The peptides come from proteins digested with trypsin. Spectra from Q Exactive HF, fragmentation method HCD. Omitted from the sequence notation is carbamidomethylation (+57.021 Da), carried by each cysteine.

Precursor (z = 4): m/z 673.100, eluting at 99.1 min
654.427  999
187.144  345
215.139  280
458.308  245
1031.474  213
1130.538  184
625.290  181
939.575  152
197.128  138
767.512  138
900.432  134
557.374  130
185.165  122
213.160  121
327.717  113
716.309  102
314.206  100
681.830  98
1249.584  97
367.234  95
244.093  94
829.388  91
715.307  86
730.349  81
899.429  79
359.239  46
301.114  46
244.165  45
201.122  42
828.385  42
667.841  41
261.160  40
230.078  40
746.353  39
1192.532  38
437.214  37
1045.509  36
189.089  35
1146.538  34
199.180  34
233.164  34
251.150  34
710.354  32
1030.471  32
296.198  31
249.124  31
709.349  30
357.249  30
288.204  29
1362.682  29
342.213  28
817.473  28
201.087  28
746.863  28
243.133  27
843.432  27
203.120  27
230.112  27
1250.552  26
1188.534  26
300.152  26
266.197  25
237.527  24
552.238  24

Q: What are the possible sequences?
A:
* KTFSHELSDFGLESTAGDIPVVAIR | 99%

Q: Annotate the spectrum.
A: y2 (288.204), y3 (359.239), y4 (458.308), y5 (557.374), y6 (654.427), y6 2+ (327.717), y7 (767.512), y9 (939.575), b6 (730.349), b7 (843.432), b9 (1045.509), b11 (1249.584), b11 2+ (625.290), b12 (1362.682), b12 2+ (681.830), b13 2+ (746.353), y3-NH3 (342.213), internal PV (197.128), internal LS (201.122), internal TAG (230.112), internal EL (243.133), internal AGD (244.093), internal TF (249.124), internal PVV (296.198), internal PVVA (367.234)
Looks chimeric with: TLVMAIYDFDR, charge 2, m/z 672.34; its peaks: b2 (215.139), b3 (314.206), y3 (437.214), y4 (552.238), y5 (715.307), y6 (828.385), y7 (899.429)